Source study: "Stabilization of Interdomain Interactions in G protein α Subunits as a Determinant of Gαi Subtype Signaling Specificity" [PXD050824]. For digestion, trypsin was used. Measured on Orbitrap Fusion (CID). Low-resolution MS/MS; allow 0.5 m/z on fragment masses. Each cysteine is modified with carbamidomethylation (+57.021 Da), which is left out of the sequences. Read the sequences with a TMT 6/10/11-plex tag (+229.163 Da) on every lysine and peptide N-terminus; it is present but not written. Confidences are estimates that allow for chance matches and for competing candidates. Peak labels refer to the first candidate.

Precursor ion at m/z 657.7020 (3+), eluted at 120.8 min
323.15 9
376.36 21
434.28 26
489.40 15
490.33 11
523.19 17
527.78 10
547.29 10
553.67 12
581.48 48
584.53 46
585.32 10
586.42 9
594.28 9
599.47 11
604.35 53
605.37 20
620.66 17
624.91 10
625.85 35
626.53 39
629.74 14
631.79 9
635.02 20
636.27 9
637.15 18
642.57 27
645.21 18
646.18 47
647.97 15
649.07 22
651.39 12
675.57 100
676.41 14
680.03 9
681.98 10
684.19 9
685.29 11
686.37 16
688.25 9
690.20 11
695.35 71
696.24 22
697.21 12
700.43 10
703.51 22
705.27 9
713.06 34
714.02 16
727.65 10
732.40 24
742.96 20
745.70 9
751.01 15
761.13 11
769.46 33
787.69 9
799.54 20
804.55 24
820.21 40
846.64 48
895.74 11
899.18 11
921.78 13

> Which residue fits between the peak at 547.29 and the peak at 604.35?
The gap comes to 57.06. The residue that fits is glycine (G), residue mass 57.02.

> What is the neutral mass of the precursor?
Mass (neutral) 1970.084 Da, computed as (m/z − 1.00728) × 3.

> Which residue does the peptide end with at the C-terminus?
Arginine (R).

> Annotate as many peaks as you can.
434.28 = y4 | 547.29 = y5 +L | 604.35 = y6 +G | 703.51 = y7 +V | 804.55 = y8 +T | 620.66 = y12^2 | 649.07 = y13^2 +G | 732.40 = b5 | 584.53 = b9^2 | 635.02 = b10^2 +T | 713.06 = b12^2 +VG | 769.46 = b13^2 +L | 820.21 = b14^2 +T | 899.18 = b16^2 +AS | 625.85 = b10-H2O^2 | 846.64 = b15-H2O^2 | 675.57 = b11-H2O^2 or b4 | 605.37 = y6 M+1

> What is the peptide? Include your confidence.
TIACGPPQLTVGLTASR
Posterior probability: 99%

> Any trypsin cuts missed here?
No missed cleavages.